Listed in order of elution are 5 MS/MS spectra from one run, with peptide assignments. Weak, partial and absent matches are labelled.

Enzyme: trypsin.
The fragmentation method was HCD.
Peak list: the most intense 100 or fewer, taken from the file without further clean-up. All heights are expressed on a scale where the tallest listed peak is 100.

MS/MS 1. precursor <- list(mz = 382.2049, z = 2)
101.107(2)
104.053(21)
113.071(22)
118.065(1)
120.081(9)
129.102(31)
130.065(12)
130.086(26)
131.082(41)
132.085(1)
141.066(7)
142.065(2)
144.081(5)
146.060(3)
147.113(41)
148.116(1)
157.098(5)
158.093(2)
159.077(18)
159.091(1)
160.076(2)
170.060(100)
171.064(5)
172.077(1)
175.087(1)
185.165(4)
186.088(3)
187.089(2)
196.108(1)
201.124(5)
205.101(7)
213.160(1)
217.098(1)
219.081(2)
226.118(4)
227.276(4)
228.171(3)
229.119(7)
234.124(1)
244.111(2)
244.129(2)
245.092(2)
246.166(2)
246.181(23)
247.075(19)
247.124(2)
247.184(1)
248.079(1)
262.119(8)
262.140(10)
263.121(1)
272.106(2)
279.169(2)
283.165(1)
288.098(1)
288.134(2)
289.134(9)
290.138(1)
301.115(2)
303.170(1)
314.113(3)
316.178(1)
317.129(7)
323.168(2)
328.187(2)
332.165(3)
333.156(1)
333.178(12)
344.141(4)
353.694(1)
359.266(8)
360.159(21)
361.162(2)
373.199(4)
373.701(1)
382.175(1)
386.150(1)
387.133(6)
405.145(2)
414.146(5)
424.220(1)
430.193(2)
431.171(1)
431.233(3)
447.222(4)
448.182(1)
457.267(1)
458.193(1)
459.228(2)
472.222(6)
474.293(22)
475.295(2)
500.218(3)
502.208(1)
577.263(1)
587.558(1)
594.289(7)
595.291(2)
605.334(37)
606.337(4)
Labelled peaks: 147.113 = y1 +K, 246.181 = y2 +V, 359.266 = y3 +I, 474.293 = y4 +D, 605.334 = y5 +M, 303.170 = y5(2+), 353.694 = y6(2+) +T, 159.077 = b2 +GT, 405.145 = b4 +MD, 129.102 = y1-18, 130.086 = y1-17, 228.171 = y2-18, 457.267 = y4-17, 141.066 = b2-18, 272.106 = b3-18, 387.133 = b4-18, 500.218 = b5-18, 131.082 = a2, 262.119 = a3, 373.199 = precursor-18(2+), 185.165 = internal IV-28, 201.124 = internal DI-28, 213.160 = internal IV, 219.081 = internal MD-28, 229.119 = internal DI, 247.075 = internal MD, 328.187 = internal DIV, 360.159 = internal MDI, 459.228 = internal MDIV, 101.107 = immonium K, 104.053 = immonium M, 132.085 = a2 isotope, 148.116 = y1 isotope, 247.184 = y2 isotope, 248.079 = internal MD isotope, 263.121 = a3 isotope, 361.162 = internal MDI isotope, 373.701 = precursor-18(2+) isotope, 475.295 = y4 isotope, 606.337 = y5 isotope
Matches:
  GTMDIVK [0.90]
  GTMDLVK [0.05]

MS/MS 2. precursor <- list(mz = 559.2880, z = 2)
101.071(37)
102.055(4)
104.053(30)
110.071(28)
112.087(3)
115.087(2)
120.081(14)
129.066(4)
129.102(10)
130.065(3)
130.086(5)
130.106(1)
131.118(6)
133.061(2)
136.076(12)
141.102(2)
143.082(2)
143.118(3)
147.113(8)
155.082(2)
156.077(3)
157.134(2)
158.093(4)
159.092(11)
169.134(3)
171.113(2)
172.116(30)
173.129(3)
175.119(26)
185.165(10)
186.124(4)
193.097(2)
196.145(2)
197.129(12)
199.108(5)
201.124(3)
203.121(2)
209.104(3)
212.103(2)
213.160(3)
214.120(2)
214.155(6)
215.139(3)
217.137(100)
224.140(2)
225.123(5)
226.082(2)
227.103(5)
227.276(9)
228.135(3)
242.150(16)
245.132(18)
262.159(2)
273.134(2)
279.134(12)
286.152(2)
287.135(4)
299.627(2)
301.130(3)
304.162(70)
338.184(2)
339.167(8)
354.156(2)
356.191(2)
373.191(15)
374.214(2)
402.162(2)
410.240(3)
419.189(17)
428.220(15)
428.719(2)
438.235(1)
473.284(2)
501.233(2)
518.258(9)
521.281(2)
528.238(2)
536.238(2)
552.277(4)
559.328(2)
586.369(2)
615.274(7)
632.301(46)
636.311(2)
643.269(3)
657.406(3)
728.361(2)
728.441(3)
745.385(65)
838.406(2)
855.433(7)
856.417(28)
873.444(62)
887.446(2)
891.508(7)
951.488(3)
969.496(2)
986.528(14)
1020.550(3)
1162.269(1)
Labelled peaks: 175.119 = y1 +R, 304.162 = y2 +E, 419.189 = y3 +D, 518.258 = y4 +V, 632.301 = y5 +N, 745.385 = y6 +L, 873.444 = y7 +Q, 986.528 = y8 +L, 245.132 = b2 +ML, 373.191 = b3 +Q, 158.093 = y1-17, 286.152 = y2-18, 287.135 = y2-17, 402.162 = y3-17, 501.233 = y4-17, 615.274 = y5-17, 728.361 = y6-17, 855.433 = y7-18, 856.417 = y7-17, 428.220 = y7-18(2+), 969.496 = y8-17, 217.137 = a2, 186.124 = internal NV-28, 214.120 = internal NV, 214.155 = internal LQ-28, 228.135 = internal LN, 242.150 = internal LQ, 356.191 = internal QLN, 101.071 = immonium Q, 102.055 = immonium E, 104.053 = immonium M, 112.087 = immonium R-17, 428.719 = y7-18(2+) isotope
Matches:
  MLQLNVDER [0.99]

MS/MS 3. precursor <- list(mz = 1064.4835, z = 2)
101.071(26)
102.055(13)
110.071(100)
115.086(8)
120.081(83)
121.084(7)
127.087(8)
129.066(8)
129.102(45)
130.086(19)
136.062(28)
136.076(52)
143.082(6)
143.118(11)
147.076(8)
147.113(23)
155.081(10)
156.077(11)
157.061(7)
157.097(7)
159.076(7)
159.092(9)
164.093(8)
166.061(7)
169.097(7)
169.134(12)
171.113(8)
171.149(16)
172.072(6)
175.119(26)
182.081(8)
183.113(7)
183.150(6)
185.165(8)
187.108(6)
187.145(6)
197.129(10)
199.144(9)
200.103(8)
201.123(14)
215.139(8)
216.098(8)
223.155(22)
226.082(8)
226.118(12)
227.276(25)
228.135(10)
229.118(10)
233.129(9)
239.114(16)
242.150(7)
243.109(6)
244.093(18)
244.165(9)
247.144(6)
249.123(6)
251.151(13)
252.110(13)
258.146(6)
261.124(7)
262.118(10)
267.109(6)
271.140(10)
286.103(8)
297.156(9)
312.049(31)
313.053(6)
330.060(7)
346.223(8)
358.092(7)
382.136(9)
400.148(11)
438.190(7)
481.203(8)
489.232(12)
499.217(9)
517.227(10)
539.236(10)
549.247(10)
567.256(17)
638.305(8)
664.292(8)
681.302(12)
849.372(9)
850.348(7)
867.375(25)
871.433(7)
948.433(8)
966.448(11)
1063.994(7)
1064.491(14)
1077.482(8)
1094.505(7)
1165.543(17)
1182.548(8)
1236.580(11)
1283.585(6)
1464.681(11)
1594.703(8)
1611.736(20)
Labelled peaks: 182.081 = y1 +Y, 567.256 = y4 +HTF, 681.302 = y5 +N, 867.375 = y6 +W, 966.448 = y7 +V, 1094.505 = y8 +Q, 1165.543 = y9 +A, 1236.580 = y10 +A, 1611.736 = y13 +FNN, 517.227 = b6, 664.292 = b7 +F, 549.247 = y4-18, 849.372 = y6-18, 850.348 = y6-17, 948.433 = y7-18, 1077.482 = y8-17, 1594.703 = y13-17, 157.061 = b2-18, 286.103 = b3-18, 400.148 = b5-18, 499.217 = b6-18, 147.076 = a2, 489.232 = a6, 226.082 = internal EGG-18, 244.093 = internal EGG, 271.140 = internal AAQ, 438.190 = internal WNH, 539.236 = internal WNHT, 101.071 = immonium Q, 102.055 = immonium E, 110.071 = immonium H, 120.081 = immonium F, 136.076 = immonium Y, 159.092 = immonium W, 121.084 = immonium F isotope
Matches:
  SSEGGVFNNAAQVWNHTFY [0.99]

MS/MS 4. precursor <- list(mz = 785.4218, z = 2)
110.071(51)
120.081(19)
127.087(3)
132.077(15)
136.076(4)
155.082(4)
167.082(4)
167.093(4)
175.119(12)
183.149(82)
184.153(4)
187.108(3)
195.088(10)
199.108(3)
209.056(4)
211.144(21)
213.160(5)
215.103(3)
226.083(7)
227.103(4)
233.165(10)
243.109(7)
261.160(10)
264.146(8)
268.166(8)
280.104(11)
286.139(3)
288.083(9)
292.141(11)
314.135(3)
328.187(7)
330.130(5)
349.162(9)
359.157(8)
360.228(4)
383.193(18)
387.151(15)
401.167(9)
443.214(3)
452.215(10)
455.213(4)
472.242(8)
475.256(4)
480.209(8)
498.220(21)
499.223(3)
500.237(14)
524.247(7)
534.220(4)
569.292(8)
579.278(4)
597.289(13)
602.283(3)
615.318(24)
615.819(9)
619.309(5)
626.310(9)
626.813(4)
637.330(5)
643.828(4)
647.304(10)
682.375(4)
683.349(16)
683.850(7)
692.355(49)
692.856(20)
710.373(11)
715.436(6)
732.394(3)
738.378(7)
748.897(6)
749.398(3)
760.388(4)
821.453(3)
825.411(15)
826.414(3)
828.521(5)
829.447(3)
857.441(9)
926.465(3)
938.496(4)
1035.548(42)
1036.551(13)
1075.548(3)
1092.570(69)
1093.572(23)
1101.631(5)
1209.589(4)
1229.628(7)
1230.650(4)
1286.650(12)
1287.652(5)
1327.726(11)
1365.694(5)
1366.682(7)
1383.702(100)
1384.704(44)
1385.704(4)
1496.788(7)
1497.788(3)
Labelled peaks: 715.436 = y7, 828.521 = y8 +I, 1101.631 = y10 +SW, 1327.726 = y12 +PE, 243.109 = b2 +NQ, 226.083 = b2-17
Matches:
  NQPESWIAELLAAK [0.50]
  none of these [0.50]

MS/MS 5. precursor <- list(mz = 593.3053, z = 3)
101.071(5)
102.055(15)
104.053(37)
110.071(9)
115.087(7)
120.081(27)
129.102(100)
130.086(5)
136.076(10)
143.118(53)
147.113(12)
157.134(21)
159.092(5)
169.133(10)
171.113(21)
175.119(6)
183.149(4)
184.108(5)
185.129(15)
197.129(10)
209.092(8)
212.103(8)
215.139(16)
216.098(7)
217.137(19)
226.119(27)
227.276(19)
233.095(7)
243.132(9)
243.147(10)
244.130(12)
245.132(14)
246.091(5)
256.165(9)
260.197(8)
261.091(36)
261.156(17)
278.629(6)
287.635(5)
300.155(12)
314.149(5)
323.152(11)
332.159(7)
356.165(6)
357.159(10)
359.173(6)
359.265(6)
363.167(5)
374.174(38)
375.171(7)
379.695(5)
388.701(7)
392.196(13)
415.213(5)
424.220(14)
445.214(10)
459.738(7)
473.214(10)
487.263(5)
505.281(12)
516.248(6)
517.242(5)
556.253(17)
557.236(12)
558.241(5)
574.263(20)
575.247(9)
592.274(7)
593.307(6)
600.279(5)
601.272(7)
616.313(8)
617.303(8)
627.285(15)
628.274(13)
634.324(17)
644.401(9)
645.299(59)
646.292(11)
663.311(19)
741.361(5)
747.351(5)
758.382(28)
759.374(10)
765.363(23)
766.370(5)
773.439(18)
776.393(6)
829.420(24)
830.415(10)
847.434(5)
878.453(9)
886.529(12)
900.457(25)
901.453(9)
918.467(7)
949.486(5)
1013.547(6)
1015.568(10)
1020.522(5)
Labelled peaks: 147.113 = y1 +K, 261.156 = y2 +N, 392.196 = y3 +M, 505.281 = y4 +L, 634.324 = y5 +E, 765.363 = y6 +M, 878.453 = y7 +I, 949.486 = y8 +A, 1020.522 = y9 +A, 574.263 = b5, 645.299 = b6 +A, 758.382 = b7 +I, 829.420 = b8 +A, 900.457 = b9 +A, 1013.547 = b10 +I, 129.102 = y1-18, 130.086 = y1-17, 243.147 = y2-18, 244.130 = y2-17, 375.171 = y3-17, 616.313 = y5-18, 747.351 = y6-18, 212.103 = b2-18, 359.173 = b3-18, 473.214 = b4-18, 556.253 = b5-18, 557.236 = b5-17, 627.285 = b6-18, 628.274 = b6-17, 741.361 = b7-17, 101.071 = a1, 617.303 = a6, 593.307 = precursor(3+), 256.165 = internal AIA, 356.165 = internal IME-18, 363.167 = internal TFN, 374.174 = internal IME, 445.214 = internal AIME, 102.055 = immonium E, 104.053 = immonium M, 120.081 = immonium F, 558.241 = b5-17 isotope, 766.370 = y6 isotope, 901.453 = b9 isotope
Matches:
  QTFNT(-h2o)AIAAIMELMNK [0.60]
  QT(-h2o)FNTAIAAIMELMNK [0.30]
  none of these [0.10]